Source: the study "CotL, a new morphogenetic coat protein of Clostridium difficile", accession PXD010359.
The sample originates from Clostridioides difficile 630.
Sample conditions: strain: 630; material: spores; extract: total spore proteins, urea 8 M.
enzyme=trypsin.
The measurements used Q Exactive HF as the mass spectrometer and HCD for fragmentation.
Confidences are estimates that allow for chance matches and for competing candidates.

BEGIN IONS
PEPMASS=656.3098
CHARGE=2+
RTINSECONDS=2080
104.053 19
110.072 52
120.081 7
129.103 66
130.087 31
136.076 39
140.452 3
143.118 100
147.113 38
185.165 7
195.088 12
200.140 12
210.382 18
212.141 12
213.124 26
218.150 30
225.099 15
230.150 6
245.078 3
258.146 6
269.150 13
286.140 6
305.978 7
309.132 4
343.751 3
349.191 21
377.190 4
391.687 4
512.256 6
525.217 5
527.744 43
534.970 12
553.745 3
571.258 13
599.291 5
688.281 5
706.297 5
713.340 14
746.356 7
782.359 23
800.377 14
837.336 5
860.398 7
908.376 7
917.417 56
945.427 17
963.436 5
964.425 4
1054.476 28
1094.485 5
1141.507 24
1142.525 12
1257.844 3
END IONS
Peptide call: (cam)-LSHGNFSYMAK (85%)
Elemental formula: C58H86N16O17S
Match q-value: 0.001
From protein: PTS system, glucose-like IIBC component (CD630_30890, Q184S5)
Residues: 384-394
Order not fixed by the main ion series: none
Annotated peaks: 147.113 y1 | 218.150 y2 | 349.191 y3 | 512.256 y4 | 599.291 y5 | 746.356 y6 | 860.398 y7 | 917.417 y8 | 1054.476 y9 | 527.744 y9++ | 1141.507 y10 | 571.258 y10++ | 258.146 b2 | 713.340 b6 | 800.377 b7 | 963.436 b8 | 1094.485 b9 | 129.103 y1-H2O | 130.087 y1-NH3 | 200.140 y2-H2O | 377.190 b3-H2O | 782.359 b7-H2O | 391.687 b7-H2O++ | 945.427 b8-H2O | 143.118 a1 | 230.150 a2 | 195.088 int HG | 225.099 int SH | 309.132 int HGN | 104.053 imm. M | 110.072 imm. H | 120.081 imm. F | 136.076 imm. Y